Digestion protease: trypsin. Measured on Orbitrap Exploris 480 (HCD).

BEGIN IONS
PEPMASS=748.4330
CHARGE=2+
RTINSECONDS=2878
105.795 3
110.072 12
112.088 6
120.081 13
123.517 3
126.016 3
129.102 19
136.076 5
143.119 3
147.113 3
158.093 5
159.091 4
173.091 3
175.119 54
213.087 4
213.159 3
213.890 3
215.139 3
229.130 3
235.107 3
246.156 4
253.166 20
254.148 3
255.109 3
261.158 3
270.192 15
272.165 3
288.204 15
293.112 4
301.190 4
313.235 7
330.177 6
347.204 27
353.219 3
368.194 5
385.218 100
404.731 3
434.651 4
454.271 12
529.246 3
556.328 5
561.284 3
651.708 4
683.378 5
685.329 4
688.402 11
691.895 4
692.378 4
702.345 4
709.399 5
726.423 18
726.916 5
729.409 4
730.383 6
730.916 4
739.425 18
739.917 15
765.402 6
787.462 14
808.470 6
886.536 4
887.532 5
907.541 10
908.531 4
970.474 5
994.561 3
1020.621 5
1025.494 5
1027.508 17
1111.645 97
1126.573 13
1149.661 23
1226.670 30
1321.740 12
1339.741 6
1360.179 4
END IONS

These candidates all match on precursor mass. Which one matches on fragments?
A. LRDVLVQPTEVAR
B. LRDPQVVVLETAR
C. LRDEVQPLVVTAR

Pick B, LRDPQVVVLETAR. Series b and y, matched ions: 9 for A, 19 for B and 11 for C.

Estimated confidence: secure
Marked peaks: y1 at 175.119, y2 at 246.156, y3 at 347.204, y6 at 688.402, y7 at 787.462, y8 at 886.536, y10 at 1111.645, y10++ at 556.328, y11 at 1226.670, y12++ at 691.895, b2 at 270.192, b3 at 385.218, b6 at 709.399, b7 at 808.470, b8 at 907.541, b8++ at 454.271, b9 at 1020.621, b10 at 1149.661, b12 at 1321.740, y1-NH3 at 158.093, y2-NH3 at 229.130, y3-NH3 at 330.177, y12-NH3++ at 683.378, b2-NH3 at 253.166, b3-NH3 at 368.194, b6-NH3 at 692.378, prec-H2O++ at 739.425, prec-NH3++ at 739.917, int TA at 173.091, int DP at 213.087, int VL at 213.159, imm R-NH3 at 112.088